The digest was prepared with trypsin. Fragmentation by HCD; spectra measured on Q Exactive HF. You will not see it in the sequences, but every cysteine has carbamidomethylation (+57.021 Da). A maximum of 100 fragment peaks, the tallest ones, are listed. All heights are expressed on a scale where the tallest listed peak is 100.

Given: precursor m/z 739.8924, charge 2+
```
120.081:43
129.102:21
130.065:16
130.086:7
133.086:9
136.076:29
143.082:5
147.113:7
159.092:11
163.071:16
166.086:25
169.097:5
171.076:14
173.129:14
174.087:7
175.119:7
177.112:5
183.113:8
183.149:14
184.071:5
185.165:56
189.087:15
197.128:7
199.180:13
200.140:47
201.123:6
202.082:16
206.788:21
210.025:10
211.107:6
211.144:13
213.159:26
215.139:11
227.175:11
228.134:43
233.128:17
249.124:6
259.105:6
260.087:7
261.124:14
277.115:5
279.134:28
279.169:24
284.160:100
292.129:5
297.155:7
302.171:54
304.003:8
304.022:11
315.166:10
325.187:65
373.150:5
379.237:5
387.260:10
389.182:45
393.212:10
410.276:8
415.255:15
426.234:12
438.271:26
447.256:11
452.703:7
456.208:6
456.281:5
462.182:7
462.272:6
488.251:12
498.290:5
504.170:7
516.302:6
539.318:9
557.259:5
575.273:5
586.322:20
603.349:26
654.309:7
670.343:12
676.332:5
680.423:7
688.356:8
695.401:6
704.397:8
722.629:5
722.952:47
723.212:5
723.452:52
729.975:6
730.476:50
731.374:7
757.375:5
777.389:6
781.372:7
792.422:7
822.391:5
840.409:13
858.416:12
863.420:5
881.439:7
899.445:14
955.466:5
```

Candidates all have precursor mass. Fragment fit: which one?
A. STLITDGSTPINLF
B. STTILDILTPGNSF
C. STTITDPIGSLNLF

Answer: A (STLITDGSTPINLF). Matched fragment ions of the b and y series: 10 for A, 3 for B and 4 for C.

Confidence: 99%
Interpreted peaks: 120.08: imm. F, 166.09: y1, 171.08: b2-H2O, 189.09: b2, 260.09: internal DGS, 279.17: y2, 284.16: b3-H2O, 302.17: b3, 325.19: internal PIN, 387.26: a4, 393.21: y3, 415.26: b4, 426.23: internal TPIN, 438.27: internal PINL, 498.29: b5-H2O, 516.30: b5, 586.32: y5-NH3, 603.35: y5, 670.34: b7-H2O, 688.36: b7, 704.40: y6, 731.37: p-NH3++, 757.38: b8-H2O, 858.42: b9-H2O, 955.47: b10-H2O